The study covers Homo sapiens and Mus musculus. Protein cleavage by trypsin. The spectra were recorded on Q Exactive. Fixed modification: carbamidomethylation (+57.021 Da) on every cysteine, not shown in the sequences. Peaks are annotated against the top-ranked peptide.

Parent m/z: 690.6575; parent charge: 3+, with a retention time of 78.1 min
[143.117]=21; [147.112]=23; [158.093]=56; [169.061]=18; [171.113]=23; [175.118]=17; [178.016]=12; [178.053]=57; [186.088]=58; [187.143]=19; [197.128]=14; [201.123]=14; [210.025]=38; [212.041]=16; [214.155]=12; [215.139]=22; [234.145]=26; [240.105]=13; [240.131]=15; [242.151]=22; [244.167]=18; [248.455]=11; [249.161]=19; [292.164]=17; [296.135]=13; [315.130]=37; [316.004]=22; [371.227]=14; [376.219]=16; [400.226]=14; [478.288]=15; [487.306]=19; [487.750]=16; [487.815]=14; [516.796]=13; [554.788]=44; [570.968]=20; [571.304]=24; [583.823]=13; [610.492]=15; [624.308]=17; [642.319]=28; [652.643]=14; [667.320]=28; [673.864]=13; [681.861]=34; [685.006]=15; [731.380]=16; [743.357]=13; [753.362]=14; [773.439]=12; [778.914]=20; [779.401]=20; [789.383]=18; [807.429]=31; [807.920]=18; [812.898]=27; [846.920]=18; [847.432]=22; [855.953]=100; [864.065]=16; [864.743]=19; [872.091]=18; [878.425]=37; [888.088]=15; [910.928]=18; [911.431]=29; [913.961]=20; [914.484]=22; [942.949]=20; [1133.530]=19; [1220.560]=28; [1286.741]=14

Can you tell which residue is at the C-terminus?
Lysine [K].

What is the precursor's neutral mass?
By the relation M = (m/z − 1.00728) × 3, M is 2068.951 Da.

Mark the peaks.
147.112 y1, 234.145 y2, 376.219 y4, 642.319 y6, 789.383 y7, 1133.530 y10, 1220.560 y11, 667.320 y12++, 731.380 y13++, 812.898 y14++, 878.425 y15++, 942.949 y16++, 652.643 y17+++, 186.088 b2, 315.130 b3, 624.308 y6-H2O, 169.061 b2-NH3, 158.093 a2

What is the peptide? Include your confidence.
NAEMYKLSSEQFHEAASK, 99%